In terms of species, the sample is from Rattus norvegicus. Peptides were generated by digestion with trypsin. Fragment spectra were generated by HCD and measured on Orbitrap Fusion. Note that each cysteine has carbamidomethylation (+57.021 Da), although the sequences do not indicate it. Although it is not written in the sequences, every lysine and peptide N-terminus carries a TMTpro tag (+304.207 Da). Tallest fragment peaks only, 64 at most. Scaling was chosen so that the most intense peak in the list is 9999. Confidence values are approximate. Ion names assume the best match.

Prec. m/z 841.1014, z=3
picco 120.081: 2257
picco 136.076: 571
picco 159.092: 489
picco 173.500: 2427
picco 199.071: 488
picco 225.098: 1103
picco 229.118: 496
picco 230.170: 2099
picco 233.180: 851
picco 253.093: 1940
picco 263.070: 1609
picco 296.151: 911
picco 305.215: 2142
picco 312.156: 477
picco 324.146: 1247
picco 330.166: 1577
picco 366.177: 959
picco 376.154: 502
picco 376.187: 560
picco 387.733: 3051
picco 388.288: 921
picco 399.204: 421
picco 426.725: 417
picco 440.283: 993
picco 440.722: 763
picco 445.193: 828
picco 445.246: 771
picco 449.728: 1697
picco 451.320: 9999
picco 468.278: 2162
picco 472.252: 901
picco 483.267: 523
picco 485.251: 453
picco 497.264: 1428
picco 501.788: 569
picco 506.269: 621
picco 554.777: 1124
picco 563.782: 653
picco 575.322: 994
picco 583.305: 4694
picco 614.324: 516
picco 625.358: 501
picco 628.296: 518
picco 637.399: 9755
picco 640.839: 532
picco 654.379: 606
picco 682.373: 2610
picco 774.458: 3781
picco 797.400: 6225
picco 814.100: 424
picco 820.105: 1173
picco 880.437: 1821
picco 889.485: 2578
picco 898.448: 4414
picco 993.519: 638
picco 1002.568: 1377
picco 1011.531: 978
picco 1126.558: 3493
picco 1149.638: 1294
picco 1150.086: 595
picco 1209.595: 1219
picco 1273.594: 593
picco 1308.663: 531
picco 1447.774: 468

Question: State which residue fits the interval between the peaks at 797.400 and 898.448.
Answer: The residue matching the gap of 101.048 is threonine (T), residue mass 101.048.

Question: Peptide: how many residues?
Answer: Residues: 15.

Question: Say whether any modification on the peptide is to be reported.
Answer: Yes, it is modified: oxidation on M8.

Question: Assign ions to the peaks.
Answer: y1 = 451.320, y2 = 637.399, y3 = 774.458, y3++ = 387.733, y4 = 889.485, y4++ = 445.246, y5 = 1002.568, y5++ = 501.788, y6 = 1149.638, y6++ = 575.322, b1 = 468.278, b2 = 583.305, b3 = 682.373, b4 = 797.400, b5 = 898.448, b6 = 1011.531, b7 = 1126.558, b8 = 1273.594, b5-H2O = 880.437, b6-H2O = 993.519, b8-CH4SO = 1209.595, b9-CH4SO = 1308.663, a1 = 440.283, a3 = 654.379, int. DH-CO = 225.098, int. LD = 229.118, int. DH = 253.093, int. DM[Oxidation] = 263.070, int. HW-CO = 296.151, int. DTL-H2O = 312.156, int. HW = 324.146, int. DTL = 330.166, int. LDH = 366.177, int. LDM[Oxidation] = 376.154, int. FLD = 376.187, int. DTLD = 445.193, immonium F = 120.081, immonium Y = 136.076, immonium W = 159.092, tag ion = 305.215

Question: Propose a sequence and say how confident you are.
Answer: YDVDTLDM[Oxidation]VFLDHWK
Confidence: very high

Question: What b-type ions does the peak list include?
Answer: b1, b2, b3, b4, b5, b6, b7 and b8.

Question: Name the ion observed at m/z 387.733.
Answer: Identity of m/z 387.733: y3++ - the last 3 residues (HWK), charge 2+.

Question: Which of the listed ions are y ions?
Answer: y1, y2, y3, y4, y5 and y6.

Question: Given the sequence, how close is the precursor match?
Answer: Theory gives m/z 841.1025; the error is then -1.3 ppm.